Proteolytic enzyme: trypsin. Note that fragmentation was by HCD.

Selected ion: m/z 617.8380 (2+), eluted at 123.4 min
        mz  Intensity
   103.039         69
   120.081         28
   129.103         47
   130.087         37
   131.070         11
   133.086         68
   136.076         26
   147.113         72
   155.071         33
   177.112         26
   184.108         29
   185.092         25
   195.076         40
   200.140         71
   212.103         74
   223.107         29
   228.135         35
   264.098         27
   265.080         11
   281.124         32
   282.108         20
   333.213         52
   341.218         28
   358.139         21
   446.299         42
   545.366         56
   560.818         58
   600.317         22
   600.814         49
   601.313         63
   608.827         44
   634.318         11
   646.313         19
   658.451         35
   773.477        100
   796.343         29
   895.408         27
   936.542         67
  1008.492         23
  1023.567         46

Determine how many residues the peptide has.
Number of residues: 11.

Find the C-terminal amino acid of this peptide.
Residue: lysine (K).

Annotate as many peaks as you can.
147.11 is y1+ | 333.21 is y3+ | 446.30 is y4+ | 545.37 is y5+ | 658.45 is y6+ | 773.48 is y7+ | 936.54 is y8+ | 1023.57 is y9+ | 560.82 is y10++ | 212.10 is b2+ | 129.10 is y1-H2O+ | 130.09 is y1-NH3+ | 195.08 is b2-NH3+ | 281.12 is b3-H2O+ | 282.11 is b3-NH3+ | 184.11 is a2+ | 608.83 is parent-H2O++ | 185.09 is int PS | 136.08 is imm Y

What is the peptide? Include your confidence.
NPSYN(+0.98)LVISVK
Confidence in the match: 0.99
Not ruled out: none in contention

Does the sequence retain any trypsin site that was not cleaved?
Zero.